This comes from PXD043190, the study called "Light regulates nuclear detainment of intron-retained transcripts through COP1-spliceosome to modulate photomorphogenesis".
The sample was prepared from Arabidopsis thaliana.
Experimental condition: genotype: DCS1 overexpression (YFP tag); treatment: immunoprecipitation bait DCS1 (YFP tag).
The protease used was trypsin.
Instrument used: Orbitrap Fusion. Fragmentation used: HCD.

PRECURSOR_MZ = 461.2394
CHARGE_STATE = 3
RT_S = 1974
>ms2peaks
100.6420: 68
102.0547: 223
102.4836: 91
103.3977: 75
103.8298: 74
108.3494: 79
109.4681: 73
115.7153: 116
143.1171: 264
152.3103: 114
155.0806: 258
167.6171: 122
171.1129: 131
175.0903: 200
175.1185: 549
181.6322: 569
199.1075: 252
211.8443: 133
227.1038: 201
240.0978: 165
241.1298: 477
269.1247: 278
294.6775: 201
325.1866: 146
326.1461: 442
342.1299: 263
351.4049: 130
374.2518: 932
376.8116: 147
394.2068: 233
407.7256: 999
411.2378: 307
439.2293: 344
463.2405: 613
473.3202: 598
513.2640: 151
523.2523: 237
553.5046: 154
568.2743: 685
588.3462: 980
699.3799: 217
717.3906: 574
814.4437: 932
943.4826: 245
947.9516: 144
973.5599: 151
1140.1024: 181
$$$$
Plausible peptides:
1) NT(-18.01)AGIEPEDVAKR: likely, 75%
2) NTAGIE(-18.01)PEDVAKR: unlikely, 5%
3) something unlisted: unlikely, 20%
Measured neutral mass: 1380.696 Da
Explained peaks, assuming the first: 175.1185: y1, 374.2518: y3, 473.3202: y4, 588.3462: y5, 294.6775: y5 2+, 717.3906: y6, 814.4437: y7, 407.7256: y7 2+, 943.4826: y8, 269.1247: b3, 326.1461: b4, 439.2293: b5, 568.2743: b6, 699.3799: y6-H2O, 463.2405: y8-H2O 2+, 241.1298: a3, 411.2378: a5, 143.1171: internal-GI-CO, 155.0806: internal-T(-18.01)A, 171.1129: internal-GI, 199.1075: internal-EP-CO, 227.1038: internal-EP, 325.1866: internal-T(-18.01)AGI, 342.1299: internal-PED, 102.0547: imm(E)